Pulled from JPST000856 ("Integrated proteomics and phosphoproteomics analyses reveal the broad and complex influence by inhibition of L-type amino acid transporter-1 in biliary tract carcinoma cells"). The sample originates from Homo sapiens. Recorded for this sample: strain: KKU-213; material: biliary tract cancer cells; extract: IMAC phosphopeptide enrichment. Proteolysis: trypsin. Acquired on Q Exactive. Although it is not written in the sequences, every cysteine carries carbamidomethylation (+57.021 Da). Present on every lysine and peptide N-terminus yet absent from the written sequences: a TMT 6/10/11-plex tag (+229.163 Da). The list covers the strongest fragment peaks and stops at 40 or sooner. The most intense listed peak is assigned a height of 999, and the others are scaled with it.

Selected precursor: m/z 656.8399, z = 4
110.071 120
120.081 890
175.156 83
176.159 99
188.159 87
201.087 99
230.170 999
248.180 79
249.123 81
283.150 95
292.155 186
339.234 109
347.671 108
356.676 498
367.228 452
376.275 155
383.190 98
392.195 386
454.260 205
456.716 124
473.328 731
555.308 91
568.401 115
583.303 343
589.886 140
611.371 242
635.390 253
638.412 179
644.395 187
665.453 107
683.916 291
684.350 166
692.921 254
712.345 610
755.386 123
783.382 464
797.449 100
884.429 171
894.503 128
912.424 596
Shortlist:
1) HSEEAEFT[Phospho]PPLKCSPK [about even]
2) HSEEAEFTPPLKCS[Phospho]PK [about even]
The peaks do not settle the modification site.
Source protein: DNA-directed RNA polymerase I subunit RPA43 (POLR1F, Q3B726)
Location: 315-330
Measured neutral mass: 2623.330 Da
Peak labels under the best match:
110.071  imm(H)
120.081  imm(F)
201.087  int EA
230.170  intact tag
283.150  b3-H2O 2+
292.155  b3 2+
339.234  a1
347.671  b4-H2O 2+
356.676  b4 2+
367.228  b1
376.275  y1
383.190  b5-H2O 2+
392.195  b5 2+
454.260  b2
456.716  b6 2+
473.328  y2
555.308  a3
568.401  int PLK
583.303  b3
635.390  y7-H2O 2+
644.395  y7 2+
665.453  int PPLK
683.916  y8-H2O 2+
684.350  a4
692.921  y8 2+
712.345  b4
755.386  a5
783.382  b5
884.429  a6
912.424  b6